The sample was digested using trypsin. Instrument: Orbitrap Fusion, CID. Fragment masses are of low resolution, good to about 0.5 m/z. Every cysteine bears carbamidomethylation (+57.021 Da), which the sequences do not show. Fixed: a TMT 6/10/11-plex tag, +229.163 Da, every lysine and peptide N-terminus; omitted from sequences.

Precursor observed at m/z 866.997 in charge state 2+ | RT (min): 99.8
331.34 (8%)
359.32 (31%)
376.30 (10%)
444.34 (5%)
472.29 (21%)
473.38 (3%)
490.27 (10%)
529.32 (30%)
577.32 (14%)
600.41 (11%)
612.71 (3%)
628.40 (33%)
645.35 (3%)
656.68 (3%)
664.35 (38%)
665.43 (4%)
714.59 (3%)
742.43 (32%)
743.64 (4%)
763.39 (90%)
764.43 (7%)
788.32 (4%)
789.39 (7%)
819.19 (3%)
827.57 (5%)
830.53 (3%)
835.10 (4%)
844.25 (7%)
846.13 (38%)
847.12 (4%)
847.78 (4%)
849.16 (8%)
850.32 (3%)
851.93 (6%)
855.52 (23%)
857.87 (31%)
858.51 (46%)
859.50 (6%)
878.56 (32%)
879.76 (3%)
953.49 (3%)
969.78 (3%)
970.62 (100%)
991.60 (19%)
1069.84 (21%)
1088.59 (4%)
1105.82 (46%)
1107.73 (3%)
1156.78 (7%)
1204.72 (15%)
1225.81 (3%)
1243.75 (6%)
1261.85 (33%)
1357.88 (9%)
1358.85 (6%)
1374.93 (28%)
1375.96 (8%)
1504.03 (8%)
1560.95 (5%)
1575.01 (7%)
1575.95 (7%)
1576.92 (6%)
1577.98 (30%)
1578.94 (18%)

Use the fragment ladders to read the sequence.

Neutral mass 1731.979 Da (precursor m/z 866.997, 2+).

y series, read from the C-terminus, beginning at water plus a proton (19.018):
y1 376.30: +357.28 = K(+229.16)
y2 490.27: +113.97 = N
y3 577.32: +87.05 = S
y4 664.35: +87.03 = S
y5 763.39: +99.04 = V
y6 878.56: +115.17 = D
y7 991.60: +113.04 = L/I
y8 1105.82: +114.22 = N
y9 1204.72: +98.90 = V
y10 1261.85: +57.13 = G
y11 1374.93: +113.08 = L/I
The whole peptide (MH+) lies 358.06 above the last y ion, matching E with the terminal +229.16

The b series is read from the N-terminus and starts from a proton (1.007):
b1 359.32: +358.31 = E with the terminal +229.16
b2 472.29: +112.97 = L/I
b3 529.32: +57.03 = G
b4 628.40: +99.08 = V
b5 742.43: +114.03 = N
b6 855.52: +113.09 = L/I
b7 970.62: +115.10 = D
b8 1069.84: +99.22 = V
b9 1156.78: +86.94 = S
Last b ion to whole peptide (MH+, less water): 558.20 = unidentified residues

The matched peptide is ELGVNIDVSSNK, calculated mass 1731.977 Da. The steps do not tell L from I, so the letters chosen there are not shown by the ladders.

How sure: 0.99
Peak annotations: 376.30 y1; 490.27 y2; 577.32 y3; 664.35 y4; 763.39 y5; 878.56 y6; 991.60 y7; 1105.82 y8; 1204.72 y9; 1261.85 y10; 1374.93 y11; 359.32 b1; 472.29 b2; 529.32 b3; 628.40 b4; 742.43 b5; 855.52 b6; 970.62 b7; 1069.84 b8; 1156.78 b9; 1088.59 y8-NH3; 953.49 b7-NH3; 1225.81 b10-H2O; 331.34 a1; 444.34 a2; 600.41 a4; 714.59 a5; 827.57 a6; 1357.88 b11 or y11-NH3; 857.87 prec-H2O^2+; 665.43 y4 13C; 764.43 y5 13C; 1375.96 y11 13C